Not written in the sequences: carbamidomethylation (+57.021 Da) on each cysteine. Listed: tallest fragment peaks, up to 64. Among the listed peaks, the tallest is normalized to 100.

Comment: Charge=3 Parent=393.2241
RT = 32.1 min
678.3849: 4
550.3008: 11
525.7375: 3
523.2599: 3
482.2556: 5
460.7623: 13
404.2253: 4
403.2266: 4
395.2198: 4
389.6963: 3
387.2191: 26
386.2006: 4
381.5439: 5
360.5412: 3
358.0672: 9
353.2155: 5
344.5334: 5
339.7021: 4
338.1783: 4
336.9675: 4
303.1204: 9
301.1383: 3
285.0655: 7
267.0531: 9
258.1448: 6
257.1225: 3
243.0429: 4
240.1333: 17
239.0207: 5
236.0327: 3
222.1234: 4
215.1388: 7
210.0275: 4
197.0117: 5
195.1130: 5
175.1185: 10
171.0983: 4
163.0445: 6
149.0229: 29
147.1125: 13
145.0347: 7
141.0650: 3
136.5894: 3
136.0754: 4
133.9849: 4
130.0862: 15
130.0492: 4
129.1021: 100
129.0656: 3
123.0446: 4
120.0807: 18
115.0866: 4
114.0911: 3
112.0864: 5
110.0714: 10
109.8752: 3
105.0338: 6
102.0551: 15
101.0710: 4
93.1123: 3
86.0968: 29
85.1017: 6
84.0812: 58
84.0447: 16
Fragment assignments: 147.1125 (y1 +K), 403.2266 (y3 +QQ), 550.3008 (y4 +F), 678.3849 (y5 +K), 339.7021 (y5(2+)), 404.2253 (y6(2+) +E), 460.7623 (y7(2+) +L), 258.1448 (b2 +EK), 129.1021 (y1-18), 130.0862 (y1-17), 386.2006 (y3-17), 395.2198 (y6-18(2+)), 240.1333 (b2-18), 353.2155 (b3-18), 482.2556 (b4-18), 102.0551 (a1), 387.2191 (prec-18(3+)), 84.0447 (imm. E-18), 84.0812 (imm. K-17), 86.0968 (imm. L/I), 101.0710 (imm. Q), 120.0807 (imm. F)
ID: EKLEKFQQK
How sure: 0.99
Modifications: none | Backbone bonds with an ion: 6 of 8 | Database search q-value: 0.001 | Observed mass: 1176.650 Da | Order not shown by the fragments: E1-K2

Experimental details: Organisms in this study: Homo sapiens and Mus musculus. Digested with trypsin. The peptides were measured on Q Exactive.